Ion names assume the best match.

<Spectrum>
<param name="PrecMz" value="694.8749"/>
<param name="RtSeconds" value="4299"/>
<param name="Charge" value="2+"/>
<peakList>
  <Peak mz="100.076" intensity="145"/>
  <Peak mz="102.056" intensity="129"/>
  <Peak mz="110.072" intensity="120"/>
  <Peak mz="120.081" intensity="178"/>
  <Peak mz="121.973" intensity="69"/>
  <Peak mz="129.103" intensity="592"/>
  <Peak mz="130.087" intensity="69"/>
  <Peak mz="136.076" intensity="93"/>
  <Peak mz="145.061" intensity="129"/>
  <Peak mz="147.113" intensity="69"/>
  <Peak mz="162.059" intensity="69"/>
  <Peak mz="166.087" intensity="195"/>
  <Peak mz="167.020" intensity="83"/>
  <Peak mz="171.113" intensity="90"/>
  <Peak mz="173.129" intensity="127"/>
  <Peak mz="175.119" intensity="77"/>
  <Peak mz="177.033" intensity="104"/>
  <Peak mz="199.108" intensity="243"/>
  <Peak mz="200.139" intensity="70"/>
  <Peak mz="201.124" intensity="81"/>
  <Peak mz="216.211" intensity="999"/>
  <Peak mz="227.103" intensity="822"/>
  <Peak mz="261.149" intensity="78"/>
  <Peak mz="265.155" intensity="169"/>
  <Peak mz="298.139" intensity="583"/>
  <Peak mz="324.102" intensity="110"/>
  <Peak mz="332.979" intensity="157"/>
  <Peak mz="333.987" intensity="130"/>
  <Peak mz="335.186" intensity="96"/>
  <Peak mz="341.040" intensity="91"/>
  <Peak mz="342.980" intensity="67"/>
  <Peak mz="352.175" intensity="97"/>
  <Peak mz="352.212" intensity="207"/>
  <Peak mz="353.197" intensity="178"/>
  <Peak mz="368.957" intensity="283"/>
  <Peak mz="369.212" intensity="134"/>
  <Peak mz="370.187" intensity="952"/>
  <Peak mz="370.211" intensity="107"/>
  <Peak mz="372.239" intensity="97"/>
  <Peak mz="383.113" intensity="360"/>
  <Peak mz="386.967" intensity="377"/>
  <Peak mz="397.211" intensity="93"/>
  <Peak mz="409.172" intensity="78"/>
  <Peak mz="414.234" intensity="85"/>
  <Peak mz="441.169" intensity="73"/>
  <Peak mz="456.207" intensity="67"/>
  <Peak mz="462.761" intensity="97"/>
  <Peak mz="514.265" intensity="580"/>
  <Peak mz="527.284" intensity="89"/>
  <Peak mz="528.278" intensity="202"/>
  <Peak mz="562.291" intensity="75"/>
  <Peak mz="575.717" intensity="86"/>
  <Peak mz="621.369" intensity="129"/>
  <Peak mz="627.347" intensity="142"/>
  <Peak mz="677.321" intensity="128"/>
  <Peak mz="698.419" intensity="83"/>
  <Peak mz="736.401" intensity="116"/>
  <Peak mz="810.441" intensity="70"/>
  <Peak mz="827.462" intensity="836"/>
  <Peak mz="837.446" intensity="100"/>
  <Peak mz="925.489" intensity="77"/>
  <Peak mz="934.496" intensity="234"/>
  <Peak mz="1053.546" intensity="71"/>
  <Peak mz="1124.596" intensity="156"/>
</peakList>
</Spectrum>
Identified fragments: 166.087 -> y1 | 265.155 -> y2 | 562.291 -> y5 | 201.124 -> b2 | 698.419 -> b7 | 827.462 -> b8 | 414.234 -> b8^2 | 462.761 -> b9^2 | 1053.546 -> b10 | 527.284 -> b10^2 | 1124.596 -> b11 | 810.441 -> b8-NH3 | 173.129 -> a2 | 102.056 -> imm(E) | 120.081 -> imm(F)
Potential peptides:
1) VTVKGNVEPEAVF 0.99
PTMs: none
Elemental formula: C63H101N15O20
Precursor error: +0.4 ppm
Bonds covered: 7 of 12

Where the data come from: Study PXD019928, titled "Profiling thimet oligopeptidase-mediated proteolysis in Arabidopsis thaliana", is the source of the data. Source organism: Arabidopsis thaliana. Conditions of this sample: strain: Col-0; material: leaf (rosette); genotype: wild type; time: 6 weeks; extract: TCA/acetone extract, SCX peptide enrichment. Enzymatic digestion was performed using trypsin. The peptides were measured on Q Exactive HF-X.